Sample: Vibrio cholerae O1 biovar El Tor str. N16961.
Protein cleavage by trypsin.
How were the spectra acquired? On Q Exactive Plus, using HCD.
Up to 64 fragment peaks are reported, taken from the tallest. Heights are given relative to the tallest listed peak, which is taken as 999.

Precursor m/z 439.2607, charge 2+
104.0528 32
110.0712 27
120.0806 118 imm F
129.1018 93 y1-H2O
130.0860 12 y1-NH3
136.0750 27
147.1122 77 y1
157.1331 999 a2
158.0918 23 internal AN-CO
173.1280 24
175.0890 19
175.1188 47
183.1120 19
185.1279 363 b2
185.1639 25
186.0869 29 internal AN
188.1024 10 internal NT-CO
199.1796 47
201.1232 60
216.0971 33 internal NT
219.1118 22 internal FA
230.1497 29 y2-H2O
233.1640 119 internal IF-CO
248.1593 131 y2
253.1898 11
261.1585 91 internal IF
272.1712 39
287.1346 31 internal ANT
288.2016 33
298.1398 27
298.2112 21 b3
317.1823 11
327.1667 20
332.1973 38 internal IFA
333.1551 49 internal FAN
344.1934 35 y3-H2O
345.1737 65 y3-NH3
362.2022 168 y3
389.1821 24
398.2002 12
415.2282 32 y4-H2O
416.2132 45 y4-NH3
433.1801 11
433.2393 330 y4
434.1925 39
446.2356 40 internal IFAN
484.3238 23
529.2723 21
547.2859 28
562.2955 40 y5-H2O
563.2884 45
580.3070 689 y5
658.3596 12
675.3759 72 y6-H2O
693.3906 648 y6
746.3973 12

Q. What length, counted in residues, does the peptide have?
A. 8 residues.

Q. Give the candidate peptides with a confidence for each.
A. AIIFANTK 0.99

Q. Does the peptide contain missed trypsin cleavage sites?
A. Zero missed sites.

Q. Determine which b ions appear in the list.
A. b2 and b3.